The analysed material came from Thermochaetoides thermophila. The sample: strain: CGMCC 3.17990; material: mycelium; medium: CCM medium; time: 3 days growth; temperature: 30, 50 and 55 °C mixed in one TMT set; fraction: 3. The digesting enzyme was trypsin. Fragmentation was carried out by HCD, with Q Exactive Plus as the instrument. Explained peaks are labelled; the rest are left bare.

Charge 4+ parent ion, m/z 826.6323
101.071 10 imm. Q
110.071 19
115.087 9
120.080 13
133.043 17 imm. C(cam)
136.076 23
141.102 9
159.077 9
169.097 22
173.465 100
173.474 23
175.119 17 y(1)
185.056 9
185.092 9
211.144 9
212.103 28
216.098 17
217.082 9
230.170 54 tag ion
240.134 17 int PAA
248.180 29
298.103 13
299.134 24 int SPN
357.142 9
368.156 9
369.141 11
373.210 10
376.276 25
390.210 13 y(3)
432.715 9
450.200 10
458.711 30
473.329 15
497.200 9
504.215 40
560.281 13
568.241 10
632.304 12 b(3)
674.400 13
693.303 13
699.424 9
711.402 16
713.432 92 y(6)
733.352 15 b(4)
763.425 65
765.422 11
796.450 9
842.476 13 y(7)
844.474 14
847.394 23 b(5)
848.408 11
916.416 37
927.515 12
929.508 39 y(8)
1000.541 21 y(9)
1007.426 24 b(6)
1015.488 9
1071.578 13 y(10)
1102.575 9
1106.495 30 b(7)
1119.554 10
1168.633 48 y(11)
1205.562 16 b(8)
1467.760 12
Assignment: [TMT6plex]-C[Carbamidomethyl]QNTNC[Carbamidomethyl]VVC[Carbamidomethyl]SSPNSPNSPAASEPLLQSR (90%)
Modified residues: a TMT 6/10/11-plex tag on the N-terminus, carbamidomethylation on C1, carbamidomethylation on C6 and carbamidomethylation on C9 | Matched intensity: 38% | Order not shown by the fragments: C1-N3, C9-S17, P23-L25, Q26-S27